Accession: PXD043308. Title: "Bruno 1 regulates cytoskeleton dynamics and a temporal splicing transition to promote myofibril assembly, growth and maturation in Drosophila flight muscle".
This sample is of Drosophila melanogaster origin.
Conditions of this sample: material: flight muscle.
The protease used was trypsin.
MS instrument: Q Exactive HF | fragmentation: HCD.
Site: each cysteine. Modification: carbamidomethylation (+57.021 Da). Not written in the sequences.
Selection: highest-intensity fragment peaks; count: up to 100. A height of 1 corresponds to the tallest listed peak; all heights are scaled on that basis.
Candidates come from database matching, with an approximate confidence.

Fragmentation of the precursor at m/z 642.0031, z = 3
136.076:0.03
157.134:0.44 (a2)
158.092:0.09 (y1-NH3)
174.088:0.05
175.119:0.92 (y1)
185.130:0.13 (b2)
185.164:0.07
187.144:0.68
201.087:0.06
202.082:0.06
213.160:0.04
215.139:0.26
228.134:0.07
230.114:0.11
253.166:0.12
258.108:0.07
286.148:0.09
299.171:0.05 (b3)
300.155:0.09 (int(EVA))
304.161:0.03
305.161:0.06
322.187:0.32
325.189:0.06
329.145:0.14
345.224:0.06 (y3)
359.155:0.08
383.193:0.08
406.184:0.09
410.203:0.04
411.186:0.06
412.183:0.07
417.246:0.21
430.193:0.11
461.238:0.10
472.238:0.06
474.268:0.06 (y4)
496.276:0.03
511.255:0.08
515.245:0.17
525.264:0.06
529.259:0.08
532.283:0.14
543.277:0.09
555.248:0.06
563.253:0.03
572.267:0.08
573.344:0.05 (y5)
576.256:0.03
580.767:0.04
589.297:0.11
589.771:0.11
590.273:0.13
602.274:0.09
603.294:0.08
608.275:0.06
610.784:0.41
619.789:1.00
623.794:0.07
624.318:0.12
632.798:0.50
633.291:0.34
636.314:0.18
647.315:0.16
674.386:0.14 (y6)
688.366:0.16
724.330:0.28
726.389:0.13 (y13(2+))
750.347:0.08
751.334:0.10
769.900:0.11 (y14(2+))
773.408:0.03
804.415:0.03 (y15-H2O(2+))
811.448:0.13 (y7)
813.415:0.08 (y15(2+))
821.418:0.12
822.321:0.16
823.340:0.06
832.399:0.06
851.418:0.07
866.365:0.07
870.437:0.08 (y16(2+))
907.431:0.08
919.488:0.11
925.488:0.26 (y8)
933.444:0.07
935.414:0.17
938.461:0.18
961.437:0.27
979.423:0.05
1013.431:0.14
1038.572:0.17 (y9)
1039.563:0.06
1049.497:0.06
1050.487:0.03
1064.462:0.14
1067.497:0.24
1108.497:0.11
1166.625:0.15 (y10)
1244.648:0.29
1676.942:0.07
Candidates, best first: {"AINSSGEVQINHTVEVAR": "confident"}
Mass error: +3.4 ppm | Intensity explained: 23% | Cleavages seen: 13 of 17 | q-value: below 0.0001 | From protein: Stretchin-Mlck, isoform R (Strn-Mlck, A1ZA73) | Residues: 629-646
Apparently also in the isolation window: LRFDDNAEFR, charge 2, m/z 641.82; its peaks: y2 322.187, y5 636.314, b5 647.315, y6 751.334, b7 832.399, y7 866.365, b8 961.437, y8 1013.431